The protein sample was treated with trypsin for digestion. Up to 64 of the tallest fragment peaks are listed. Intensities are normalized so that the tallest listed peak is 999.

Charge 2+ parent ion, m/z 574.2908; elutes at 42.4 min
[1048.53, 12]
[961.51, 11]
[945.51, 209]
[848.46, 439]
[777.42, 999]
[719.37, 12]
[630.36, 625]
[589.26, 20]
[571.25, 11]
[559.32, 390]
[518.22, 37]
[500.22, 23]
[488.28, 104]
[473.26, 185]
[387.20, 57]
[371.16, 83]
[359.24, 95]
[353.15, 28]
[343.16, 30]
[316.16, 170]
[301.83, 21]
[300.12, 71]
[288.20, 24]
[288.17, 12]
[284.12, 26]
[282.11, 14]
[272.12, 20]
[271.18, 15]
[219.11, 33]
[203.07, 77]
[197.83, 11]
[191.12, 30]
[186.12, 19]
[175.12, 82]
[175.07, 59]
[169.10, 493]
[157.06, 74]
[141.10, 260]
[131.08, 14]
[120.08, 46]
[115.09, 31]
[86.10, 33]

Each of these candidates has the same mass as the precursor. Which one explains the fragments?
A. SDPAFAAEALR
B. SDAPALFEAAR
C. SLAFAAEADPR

It is A, SDPAFAAEALR. Looking at matched b and y ions, we get 15 for A, 6 for B and 2 for C.

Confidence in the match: very high, 99%
Interpreted peaks: y7 at 777.42, y6 at 630.36, int PA at 169.10, y8 at 848.46, y5 at 559.32, int PA-CO at 141.10, y9 at 945.51, y9(2+) at 473.26, int PAF at 316.16, y4 at 488.28, y3 at 359.24, b4 at 371.16, y1 at 175.12, b2 at 203.07, b3 at 300.12, a2 at 175.07, int PAFA at 387.20, immonium F at 120.08, b5 at 518.22, immonium L/I at 86.10, int AF at 219.11, a4 at 343.16, int AF-CO at 191.12, b4-H2O at 353.15, int DPA at 284.12, y2 at 288.20, b5-H2O at 500.22, a3 at 272.12, b6 at 589.26, y2-NH3 at 271.18, b3-H2O at 282.11, b6-H2O at 571.25